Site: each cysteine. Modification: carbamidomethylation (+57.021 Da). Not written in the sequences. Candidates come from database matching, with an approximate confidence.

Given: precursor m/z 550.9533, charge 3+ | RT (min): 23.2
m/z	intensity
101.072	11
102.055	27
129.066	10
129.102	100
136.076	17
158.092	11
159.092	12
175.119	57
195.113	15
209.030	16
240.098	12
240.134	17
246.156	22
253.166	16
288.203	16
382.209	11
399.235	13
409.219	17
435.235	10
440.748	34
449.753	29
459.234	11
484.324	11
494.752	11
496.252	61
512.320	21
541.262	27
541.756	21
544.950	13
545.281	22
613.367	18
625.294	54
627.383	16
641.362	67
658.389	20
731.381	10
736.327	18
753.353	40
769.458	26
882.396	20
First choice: LRELEKEQESYAR
Conf.: near certain, 99%
Modifications: none
Elemental formula: C70H115N21O25
Mass error: +0.5 ppm
Measured neutral mass: 1649.838 Da
Order not shown by the fragments: L1-E3
Fragment ions: 101.072 immonium Q, 102.055 immonium E, 136.076 immonium Y, 158.092 y1-NH3, 175.119 y1, 246.156 y2, 253.166 b2-NH3, 382.209 b3-NH3, 399.235 b3, 409.219 y3, 440.748 b7-H2O^2, 449.753 b7^2, 484.324 a4, 496.252 y4, 512.320 b4, 544.950 precursor-H2O^3, 545.281 precursor-NH3^3, 613.367 a5, 625.294 y5, 641.362 b5, 736.327 y6-NH3, 753.353 y6, 769.458 b6, 882.396 y7

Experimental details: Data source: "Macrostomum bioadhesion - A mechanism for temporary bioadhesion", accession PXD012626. The biological material was derived from Macrostomum lignano. Conditions of this sample: strain: DV1. Proteins were cut into peptides with trypsin. Note that the data were acquired on Q Exactive with HCD fragmentation.